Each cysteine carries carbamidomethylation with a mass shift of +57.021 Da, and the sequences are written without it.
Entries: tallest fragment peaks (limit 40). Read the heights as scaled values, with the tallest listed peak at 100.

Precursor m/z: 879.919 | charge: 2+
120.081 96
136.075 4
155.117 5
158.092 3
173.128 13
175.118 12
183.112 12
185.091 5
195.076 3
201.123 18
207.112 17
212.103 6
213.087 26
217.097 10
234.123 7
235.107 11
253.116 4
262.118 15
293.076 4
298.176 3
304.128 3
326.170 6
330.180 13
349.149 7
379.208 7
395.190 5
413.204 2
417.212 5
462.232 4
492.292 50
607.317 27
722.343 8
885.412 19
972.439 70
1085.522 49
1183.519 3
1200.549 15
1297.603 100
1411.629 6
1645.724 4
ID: ISFNPDISYDDLGFR
Assignment confidence: 99%
Modifications: none | Explained intensity: 94% | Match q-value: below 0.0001 | Observed mass: 1757.823 Da
Peaks accounted for:
120.081 96 Imm-F
136.075 4 Imm-Y
155.117 5 ?
158.092 3 y1-NH3
173.128 13 a2
175.118 12 y1
183.112 12 b2-H2O
185.091 5 PD-CO internal
195.076 3 ?
201.123 18 b2
207.112 17 SF-CO internal
212.103 6 NP internal
213.087 26 PD internal
217.097 10 SF-H2O internal
234.123 7 FN-CO internal
235.107 11 SF internal
253.116 4 ?
262.118 15 FN internal
293.076 4 ?
298.176 3 ?
304.128 3 ?
326.170 6 PDI internal
330.180 13 b3-H2O
349.149 7 SFN internal
379.208 7 y3
395.190 5 ?
413.204 2 PDIS internal
417.212 5 ?
462.232 4 b4
492.292 50 y4
607.317 27 y5
722.343 8 y6
885.412 19 y7
972.439 70 y8
1085.522 49 y9
1183.519 3 y10-NH3
1200.549 15 y10
1297.603 100 y11
1411.629 6 ?
1645.724 4 ?

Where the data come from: Experimental condition: material: cell pellet. Protein cleavage by trypsin. The instrument in this experiment was Q Exactive.